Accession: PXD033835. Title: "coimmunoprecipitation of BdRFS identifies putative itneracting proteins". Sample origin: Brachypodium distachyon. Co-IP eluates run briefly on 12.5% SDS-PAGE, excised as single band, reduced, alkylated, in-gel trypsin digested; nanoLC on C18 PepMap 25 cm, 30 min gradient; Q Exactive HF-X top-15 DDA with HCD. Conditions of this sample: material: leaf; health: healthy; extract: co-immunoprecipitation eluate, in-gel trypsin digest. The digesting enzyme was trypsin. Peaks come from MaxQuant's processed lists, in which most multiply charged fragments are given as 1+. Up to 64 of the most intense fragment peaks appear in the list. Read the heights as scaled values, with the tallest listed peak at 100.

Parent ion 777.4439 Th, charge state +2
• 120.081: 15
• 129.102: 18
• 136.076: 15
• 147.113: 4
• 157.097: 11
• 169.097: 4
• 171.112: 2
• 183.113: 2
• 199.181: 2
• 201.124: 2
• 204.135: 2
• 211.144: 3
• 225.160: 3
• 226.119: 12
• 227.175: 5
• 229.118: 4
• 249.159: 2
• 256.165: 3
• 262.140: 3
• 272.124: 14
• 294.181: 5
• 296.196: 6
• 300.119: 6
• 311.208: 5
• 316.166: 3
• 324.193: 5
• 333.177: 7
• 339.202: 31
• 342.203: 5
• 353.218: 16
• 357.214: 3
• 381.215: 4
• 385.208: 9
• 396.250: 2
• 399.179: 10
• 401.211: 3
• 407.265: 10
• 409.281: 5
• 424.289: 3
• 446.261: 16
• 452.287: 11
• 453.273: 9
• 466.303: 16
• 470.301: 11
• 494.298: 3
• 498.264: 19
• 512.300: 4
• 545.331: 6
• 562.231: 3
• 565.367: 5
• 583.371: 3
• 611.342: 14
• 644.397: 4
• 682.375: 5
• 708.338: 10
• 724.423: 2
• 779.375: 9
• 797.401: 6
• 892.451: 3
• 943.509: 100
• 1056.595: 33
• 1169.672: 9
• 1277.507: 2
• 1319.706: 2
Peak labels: 147.113 [y1] | 262.140 [y2] | 333.177 [y3] | 446.261 [y4] | 545.331 [y5] | 644.397 [y6] | 943.509 [y9] | 1056.595 [y10] | 1169.672 [y11] | 157.097 [b2] | 272.124 [b3] | 385.208 [b4] | 129.102 [a2] | 357.214 [a4] | 199.181 [internal-LL-CO] | 201.124 [internal-S(fo)L-CO] | 211.144 [internal-LP] | 227.175 [internal-LL] | 229.118 [internal-S(fo)L] | 300.119 [internal-PSD] | 324.193 [internal-S(fo)LL-H2O] | 342.203 [internal-S(fo)LL] | 611.342 [internal-PSDVVI]
Proposed sequence: GVS(fo)LLLPSDVVIADK
Conf.: fair
Close rivals: (fo)-GVSLLLPSDVVIADK - speculative
The site of the modification is ambiguous.
Precursor neutral mass: 1552.873 Da